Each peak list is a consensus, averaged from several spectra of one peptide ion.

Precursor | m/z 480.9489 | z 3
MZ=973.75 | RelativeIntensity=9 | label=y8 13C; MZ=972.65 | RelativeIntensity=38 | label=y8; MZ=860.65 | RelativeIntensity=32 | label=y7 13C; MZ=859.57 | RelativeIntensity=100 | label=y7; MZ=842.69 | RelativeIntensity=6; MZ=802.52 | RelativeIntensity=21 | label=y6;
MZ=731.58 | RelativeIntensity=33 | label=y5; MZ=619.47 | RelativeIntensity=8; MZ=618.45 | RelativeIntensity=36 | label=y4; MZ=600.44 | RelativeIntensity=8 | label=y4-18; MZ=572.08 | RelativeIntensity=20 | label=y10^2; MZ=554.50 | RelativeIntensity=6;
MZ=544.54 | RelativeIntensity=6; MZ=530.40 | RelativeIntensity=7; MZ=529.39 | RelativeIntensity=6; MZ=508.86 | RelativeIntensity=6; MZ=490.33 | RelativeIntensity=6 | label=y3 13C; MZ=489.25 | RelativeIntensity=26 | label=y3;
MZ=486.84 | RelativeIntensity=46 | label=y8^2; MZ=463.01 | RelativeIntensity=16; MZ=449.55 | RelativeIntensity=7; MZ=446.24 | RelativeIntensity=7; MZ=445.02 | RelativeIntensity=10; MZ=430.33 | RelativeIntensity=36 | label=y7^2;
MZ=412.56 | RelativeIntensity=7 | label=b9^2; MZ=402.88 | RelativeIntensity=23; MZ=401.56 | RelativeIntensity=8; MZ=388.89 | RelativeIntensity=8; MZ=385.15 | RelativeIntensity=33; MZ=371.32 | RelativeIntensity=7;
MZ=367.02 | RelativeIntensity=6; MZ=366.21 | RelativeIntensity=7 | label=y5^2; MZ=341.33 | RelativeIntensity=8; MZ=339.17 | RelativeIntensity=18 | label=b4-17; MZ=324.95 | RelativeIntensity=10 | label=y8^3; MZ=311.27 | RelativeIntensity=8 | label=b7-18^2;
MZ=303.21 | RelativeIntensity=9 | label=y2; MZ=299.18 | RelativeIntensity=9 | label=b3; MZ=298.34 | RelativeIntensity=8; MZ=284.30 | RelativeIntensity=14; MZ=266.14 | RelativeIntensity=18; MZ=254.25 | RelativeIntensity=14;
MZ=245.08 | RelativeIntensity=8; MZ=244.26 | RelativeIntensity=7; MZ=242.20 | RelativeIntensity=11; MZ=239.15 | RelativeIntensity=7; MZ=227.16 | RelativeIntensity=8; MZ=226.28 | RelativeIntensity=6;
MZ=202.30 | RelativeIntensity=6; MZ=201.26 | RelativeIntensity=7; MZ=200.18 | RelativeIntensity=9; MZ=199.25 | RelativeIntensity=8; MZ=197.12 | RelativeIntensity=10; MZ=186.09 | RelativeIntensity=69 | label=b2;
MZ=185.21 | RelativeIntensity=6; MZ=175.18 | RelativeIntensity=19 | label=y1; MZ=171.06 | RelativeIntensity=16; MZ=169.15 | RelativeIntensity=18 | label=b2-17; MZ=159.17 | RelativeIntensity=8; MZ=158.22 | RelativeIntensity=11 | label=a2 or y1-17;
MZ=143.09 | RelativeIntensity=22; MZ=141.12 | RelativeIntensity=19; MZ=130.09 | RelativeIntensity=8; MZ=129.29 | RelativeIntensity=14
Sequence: ANIGILGAIEWKR
Conf.: 99%
Chemical formula: C66H109N19O17
Intensity explained: 59%
Bonds covered: 10 of 12
Protein: ATP synthase subunit b, chloroplastic (atpF, P48186)
Protein positions: 171-183
Stretches of unproven order: A1-N2, G4-I5

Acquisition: The specimen is from Zea mays. The fragments were produced by HCD. The fragment scans are low resolution (about ±0.5 m/z).